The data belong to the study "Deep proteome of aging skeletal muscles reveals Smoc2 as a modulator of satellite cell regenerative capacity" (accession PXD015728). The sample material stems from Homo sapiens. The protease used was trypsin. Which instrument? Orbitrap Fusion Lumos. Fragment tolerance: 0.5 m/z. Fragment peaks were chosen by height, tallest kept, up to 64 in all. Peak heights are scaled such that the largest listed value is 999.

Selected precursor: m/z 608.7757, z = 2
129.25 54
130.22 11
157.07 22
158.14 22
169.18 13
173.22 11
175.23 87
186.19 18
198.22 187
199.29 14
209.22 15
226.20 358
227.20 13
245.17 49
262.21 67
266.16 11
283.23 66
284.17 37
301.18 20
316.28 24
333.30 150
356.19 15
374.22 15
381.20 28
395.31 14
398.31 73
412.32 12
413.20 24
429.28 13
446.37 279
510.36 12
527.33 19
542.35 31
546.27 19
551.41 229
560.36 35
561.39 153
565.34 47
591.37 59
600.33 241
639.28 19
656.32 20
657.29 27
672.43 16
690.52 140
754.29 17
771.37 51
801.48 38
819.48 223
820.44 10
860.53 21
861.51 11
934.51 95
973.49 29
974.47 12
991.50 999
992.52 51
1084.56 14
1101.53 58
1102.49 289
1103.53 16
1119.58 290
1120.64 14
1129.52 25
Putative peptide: PQGDEEDIASR
Assignment confidence: 99%
Not ruled out: n/a
Modifications: none
Calculated mass: 1215.5368 Da
Mass error: +0.1 ppm
Explained intensity: 82%
Bonds covered: 10 of 10
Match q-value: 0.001
From protein: SPARC-related modular calcium-binding protein 2 (SMOC2, Q9H3U7)
Taxon: Homo sapiens
Precursor neutral mass: 1215.537 Da
Stretches of unproven order: none
Peak identities: 175.23 y1, 198.22 a2, 226.20 b2, 245.17 y2-17, 262.21 y2, 283.23 b3, 316.28 y3-17, 333.30 y3, 381.20 b4-17, 398.31 b4, 446.37 y4, 527.33 b5, 551.41 y10-18(2+), 560.36 y10(2+), 561.39 y5, 656.32 b6, 690.52 y6, 771.37 b7, 801.48 y7-18, 819.48 y7, 820.44 y7 iso1, 934.51 y8, 973.49 y9-18, 991.50 y9, 992.52 y9 iso1, 1101.53 y10-18, 1102.49 y10-17, 1103.53 y10-17 iso1, 1119.58 y10, 1120.64 y10 iso1